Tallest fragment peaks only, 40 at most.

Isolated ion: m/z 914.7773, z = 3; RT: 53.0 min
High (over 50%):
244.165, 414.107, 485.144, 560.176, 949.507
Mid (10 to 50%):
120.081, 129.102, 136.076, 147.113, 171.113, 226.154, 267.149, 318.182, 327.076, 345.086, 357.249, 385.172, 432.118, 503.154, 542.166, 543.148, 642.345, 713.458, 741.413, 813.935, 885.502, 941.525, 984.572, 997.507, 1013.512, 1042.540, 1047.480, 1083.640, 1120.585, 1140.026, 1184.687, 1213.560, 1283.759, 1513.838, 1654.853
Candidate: C(pyrocam)SNSAGVGEPSEATEVTVVGDKLDIPK, 0.70
Labelled peaks: y1-H2O at 129.102, y1 at 147.113, y2-H2O at 226.154, y2 at 244.165, b3-H2O at 327.076, b3 at 345.086, y3 at 357.249, PSEA internal at 385.172, b4-H2O at 414.107, b4 at 432.118, b5-H2O at 485.144, b5 at 503.154, b6-H2O at 542.166, b6-NH3 at 543.148, b6 at 560.176, y6 at 713.458, y8 at 885.502, y18 2+ at 949.507, y9 at 984.572, y20 2+ at 1042.540, y10 at 1083.640, y22 2+ at 1120.585, y11 at 1184.687, y12 at 1283.759, y14 at 1513.838

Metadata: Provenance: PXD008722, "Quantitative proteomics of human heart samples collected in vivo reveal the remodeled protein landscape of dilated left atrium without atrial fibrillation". Organism of origin: Homo sapiens. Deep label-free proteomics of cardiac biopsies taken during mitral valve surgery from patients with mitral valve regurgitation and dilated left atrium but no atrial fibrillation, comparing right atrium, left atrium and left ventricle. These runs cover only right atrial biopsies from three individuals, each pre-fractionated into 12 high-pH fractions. Peptides were generated by digestion with trypsin. Precursors were fragmented using HCD; instrument: Q Exactive.